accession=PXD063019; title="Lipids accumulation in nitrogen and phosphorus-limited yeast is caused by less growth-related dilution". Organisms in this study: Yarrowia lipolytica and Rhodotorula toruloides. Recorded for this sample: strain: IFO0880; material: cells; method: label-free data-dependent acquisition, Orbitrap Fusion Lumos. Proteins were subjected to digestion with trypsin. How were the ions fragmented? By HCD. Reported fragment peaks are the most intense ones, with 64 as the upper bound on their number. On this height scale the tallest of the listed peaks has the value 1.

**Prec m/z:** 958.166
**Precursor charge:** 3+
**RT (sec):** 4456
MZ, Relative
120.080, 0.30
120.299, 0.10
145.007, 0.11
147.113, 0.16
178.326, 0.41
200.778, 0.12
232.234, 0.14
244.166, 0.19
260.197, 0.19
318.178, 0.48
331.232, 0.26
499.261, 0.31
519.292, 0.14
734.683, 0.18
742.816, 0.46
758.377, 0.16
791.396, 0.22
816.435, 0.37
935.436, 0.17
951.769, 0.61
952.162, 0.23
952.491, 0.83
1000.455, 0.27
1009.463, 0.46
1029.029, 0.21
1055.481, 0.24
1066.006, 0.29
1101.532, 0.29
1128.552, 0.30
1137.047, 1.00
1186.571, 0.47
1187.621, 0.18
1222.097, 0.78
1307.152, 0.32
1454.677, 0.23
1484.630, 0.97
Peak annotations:
immonium F 120.08
y1 147.11
y2 260.20
int AVF 318.18
y3 331.23
b4 499.26
b7 816.44
prec-18^3+ 952.16
prec-17^3+ 952.49
b18-18^2+ 1000.46
b18^2+ 1009.46
y20^2+ 1029.03
b19^2+ 1066.01
b20^2+ 1101.53
b21^2+ 1137.05
b22^2+ 1186.57
y23^2+ 1187.62
b23^2+ 1222.10
b25^2+ 1307.15
b13 1454.68
Shortlist:
* RINDAVFPAC[Nethylmaleimide]QGGPHNNTIAAVAVALK | 90%
Modified residues: N-ethylmaleimide on C10; Formula: C126H202N38O37S; Theoretical neutral mass: 2871.4814 Da; Explained intensity: 63%; Neutral mass: 2871.476 Da